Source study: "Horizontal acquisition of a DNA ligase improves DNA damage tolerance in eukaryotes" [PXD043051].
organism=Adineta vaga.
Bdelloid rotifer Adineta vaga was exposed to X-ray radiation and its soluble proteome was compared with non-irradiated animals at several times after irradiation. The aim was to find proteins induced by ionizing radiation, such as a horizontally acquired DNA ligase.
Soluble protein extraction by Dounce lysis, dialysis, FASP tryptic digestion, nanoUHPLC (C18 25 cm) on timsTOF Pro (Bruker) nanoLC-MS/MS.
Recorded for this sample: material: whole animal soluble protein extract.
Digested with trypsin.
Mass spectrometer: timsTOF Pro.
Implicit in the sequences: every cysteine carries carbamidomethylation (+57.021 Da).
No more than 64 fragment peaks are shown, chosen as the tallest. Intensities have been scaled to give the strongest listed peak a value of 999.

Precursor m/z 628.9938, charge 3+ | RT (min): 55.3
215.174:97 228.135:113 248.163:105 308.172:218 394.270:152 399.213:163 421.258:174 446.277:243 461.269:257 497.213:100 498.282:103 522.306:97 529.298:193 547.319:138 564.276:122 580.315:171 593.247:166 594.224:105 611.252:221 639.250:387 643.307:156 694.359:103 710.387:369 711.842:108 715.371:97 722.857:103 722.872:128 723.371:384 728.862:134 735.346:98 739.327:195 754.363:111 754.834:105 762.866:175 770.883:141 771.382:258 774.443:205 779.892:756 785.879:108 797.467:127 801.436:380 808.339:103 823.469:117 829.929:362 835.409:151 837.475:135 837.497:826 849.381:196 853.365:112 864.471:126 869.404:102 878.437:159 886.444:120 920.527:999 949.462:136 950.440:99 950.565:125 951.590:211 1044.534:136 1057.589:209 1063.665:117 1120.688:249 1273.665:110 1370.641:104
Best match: INVNGNDTHPIYTWLK, probability 99%
PTMs: none; Formula: C86H129N23O25; Theoretical neutral mass: 1883.9530 Da; Mass error: +3.5 ppm; Intensity explained: 33%; Bonds covered: 12 of 15; Measured neutral mass: 1883.960 Da; Order not shown by the fragments: D7-T8, W14-K16
Labelled peaks:
215.174 97 ?
228.135 113 b2
248.163 105 ?
308.172 218 ?
394.270 152 ?
399.213 163 ?
421.258 174 ?
446.277 243 y3
461.269 257 ?
497.213 100 ?
498.282 103 ?
522.306 97 ?
529.298 193 y8(2+)
547.319 138 y4
564.276 122 ?
580.315 171 ?
593.247 166 ?
594.224 105 ?
611.252 221 ?
639.250 387 ?
643.307 156 ?
694.359 103 y11(2+)
710.387 369 y5
711.842 108 b13-NH3(2+)
715.371 97 ?
722.857 103 ?
722.872 128 y12(2+)
723.371 384 ?
728.862 134 ?
735.346 98 ?
739.327 195 ?
754.363 111 ?
754.834 105 ?
762.866 175 ?
770.883 141 y13-H2O(2+)
771.382 258 y13-NH3(2+)
774.443 205 ?
779.892 756 y13(2+)
785.879 108 ?
797.467 127 ?
801.436 380 ?
808.339 103 ?
823.469 117 y6
829.929 362 ?
835.409 151 ?
837.475 135 ?
837.497 826 ?
849.381 196 ?
853.365 112 ?
864.471 126 ?
869.404 102 ?
878.437 159 ?
886.444 120 y15(2+)
920.527 999 y7
949.462 136 ?
950.440 99 ?
950.565 125 ?
951.590 211 ?
1044.534 136 ?
1057.589 209 y8
1063.665 117 ?
1120.688 249 ?
1273.665 110 y10
1370.641 104 ?